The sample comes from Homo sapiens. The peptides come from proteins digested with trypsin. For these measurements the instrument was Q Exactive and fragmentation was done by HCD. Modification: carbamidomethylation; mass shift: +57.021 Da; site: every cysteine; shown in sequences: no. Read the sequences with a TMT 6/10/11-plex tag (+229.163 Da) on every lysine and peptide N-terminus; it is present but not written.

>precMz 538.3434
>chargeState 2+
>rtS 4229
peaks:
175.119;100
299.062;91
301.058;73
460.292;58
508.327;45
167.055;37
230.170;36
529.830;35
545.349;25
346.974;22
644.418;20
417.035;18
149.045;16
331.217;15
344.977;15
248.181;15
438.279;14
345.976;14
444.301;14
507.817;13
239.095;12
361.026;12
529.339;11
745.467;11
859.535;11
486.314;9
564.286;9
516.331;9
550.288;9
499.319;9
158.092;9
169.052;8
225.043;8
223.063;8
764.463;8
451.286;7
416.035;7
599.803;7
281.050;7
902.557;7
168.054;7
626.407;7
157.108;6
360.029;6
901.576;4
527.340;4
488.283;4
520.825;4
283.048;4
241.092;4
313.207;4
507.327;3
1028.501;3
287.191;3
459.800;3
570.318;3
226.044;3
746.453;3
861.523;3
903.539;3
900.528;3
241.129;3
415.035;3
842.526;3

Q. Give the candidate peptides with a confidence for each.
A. TITVTRR
Certainty: high

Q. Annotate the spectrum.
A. 157.108 y1-H2O, 158.092 y1-NH3, 175.119 y1, 230.170 whole tag, 313.207 y2-H2O, 331.217 b1, 444.301 b2, 451.286 b6^2, 527.340 b3-H2O, 529.339 parent-H2O^2, 529.830 parent-NH3^2, 545.349 b3, 626.407 b4-H2O, 644.418 b4, 745.467 b5

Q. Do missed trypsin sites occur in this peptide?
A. n = 1; after R6.

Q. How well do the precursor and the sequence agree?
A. The calculated value is m/z 538.3429, and the resulting error is +0.9 ppm.